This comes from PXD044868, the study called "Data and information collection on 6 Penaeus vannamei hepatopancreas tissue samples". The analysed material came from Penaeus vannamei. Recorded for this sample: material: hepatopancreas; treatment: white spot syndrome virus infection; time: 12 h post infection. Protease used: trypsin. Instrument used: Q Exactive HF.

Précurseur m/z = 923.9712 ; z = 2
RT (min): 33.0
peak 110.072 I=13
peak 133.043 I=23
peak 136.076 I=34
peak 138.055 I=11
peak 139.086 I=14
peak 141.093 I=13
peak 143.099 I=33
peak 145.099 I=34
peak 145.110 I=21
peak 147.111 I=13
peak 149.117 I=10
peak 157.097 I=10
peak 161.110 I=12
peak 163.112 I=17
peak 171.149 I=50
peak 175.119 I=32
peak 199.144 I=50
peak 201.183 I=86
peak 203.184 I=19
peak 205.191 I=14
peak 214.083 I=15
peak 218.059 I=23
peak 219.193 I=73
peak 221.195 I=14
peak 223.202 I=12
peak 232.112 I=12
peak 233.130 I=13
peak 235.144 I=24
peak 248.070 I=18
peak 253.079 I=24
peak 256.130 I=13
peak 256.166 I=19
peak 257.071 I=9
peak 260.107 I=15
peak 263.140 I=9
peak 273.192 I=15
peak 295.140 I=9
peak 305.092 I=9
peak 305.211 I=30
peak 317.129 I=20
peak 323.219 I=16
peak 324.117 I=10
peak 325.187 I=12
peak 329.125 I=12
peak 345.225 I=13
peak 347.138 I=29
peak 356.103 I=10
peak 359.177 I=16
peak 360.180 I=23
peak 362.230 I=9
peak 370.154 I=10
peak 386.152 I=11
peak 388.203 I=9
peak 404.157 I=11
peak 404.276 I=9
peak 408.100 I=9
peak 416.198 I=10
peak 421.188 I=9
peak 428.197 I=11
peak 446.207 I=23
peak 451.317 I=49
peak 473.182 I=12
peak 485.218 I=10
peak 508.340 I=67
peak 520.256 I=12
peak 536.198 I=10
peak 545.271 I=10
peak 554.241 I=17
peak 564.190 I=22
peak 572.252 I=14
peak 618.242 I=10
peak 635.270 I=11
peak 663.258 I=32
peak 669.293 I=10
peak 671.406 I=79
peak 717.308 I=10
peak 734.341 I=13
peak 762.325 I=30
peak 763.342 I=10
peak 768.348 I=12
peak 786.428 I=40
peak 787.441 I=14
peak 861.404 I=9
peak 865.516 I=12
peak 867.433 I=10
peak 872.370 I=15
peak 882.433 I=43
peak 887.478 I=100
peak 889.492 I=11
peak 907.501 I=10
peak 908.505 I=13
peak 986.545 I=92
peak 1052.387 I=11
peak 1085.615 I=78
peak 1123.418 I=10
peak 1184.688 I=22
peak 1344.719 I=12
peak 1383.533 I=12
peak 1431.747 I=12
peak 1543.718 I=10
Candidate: VVGC(cam)SC(cam)VVVTDYGK(itraq8) 0.99
Mods: carbamidomethylation on C4, carbamidomethylation on C6 and an iTRAQ 8-plex tag on K14
Molecular formula: C72[13C]7H131N20[15N]O25S2
Monoisotopic mass: 1845.9272 Da
Precursor mass error: +0.4 ppm
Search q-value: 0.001
Source protein: 40S ribosomal protein S12 (C7M84_000487, A0A423TWD2)
Organism: Penaeus vannamei
Measured neutral mass: 1845.928 Da
Order taken from the database: none
Identified fragments:
y1: 451.317
y2: 508.340
y3: 671.406
y4: 786.428
y5: 887.478
y6: 986.545
y7: 1085.615
y8: 1184.688
y9: 1344.719
y10: 1431.747
b2: 199.144
b3: 256.166
b4: 416.198
b6: 663.258
b7: 762.325
b8: 861.404
b5-H2O: 485.218
a2: 171.149
a4: 388.203
internal GC(cam)S: 305.092
internal VGC(cam): 317.129
internal SC(cam)V-H2O: 329.125
internal SC(cam)V: 347.138
internal C(cam)VV: 359.177
internal VGC(cam)S: 404.157
internal C(cam)SC(cam): 408.100
internal SC(cam)VV: 446.207
C(cam) immonium: 133.043
Y immonium: 136.076
intact tag: 305.211